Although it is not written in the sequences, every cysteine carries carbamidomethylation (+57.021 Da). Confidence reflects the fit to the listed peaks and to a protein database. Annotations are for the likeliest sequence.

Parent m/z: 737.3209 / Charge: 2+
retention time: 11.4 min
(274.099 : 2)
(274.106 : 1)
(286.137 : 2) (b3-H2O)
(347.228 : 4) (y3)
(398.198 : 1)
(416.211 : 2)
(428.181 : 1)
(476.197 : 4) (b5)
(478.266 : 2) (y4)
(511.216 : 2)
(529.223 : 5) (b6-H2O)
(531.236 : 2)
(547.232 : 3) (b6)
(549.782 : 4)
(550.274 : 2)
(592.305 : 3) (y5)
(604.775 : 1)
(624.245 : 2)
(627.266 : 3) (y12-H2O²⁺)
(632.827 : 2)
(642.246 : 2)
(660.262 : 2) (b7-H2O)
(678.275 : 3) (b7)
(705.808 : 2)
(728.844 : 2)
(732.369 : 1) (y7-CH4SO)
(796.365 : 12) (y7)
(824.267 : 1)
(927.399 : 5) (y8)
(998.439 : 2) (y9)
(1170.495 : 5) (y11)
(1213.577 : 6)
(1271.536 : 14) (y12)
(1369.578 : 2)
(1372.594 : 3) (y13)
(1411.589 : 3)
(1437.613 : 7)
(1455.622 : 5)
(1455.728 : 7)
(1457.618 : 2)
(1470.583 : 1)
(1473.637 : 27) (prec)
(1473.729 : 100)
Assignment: TTTGDAMGM(+15.99)NMISK
Estimated confidence: very high
Modified residues: oxidation on M9; Formula: C57H100N16O23S3; Precursor error: -2.5 ppm; Share of listed intensity explained: 38%; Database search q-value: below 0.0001; Neutral mass: 1472.627 Da

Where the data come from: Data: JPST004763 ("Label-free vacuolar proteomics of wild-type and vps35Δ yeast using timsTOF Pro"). This one is from Saccharomyces cerevisiae. The sample: strain: BY4741; material: isolated vacuoles; genotype: vps35 deletion; time: stationary phase. The digesting enzyme was trypsin. The mass spectrometer used for acquisition was timsTOF Pro.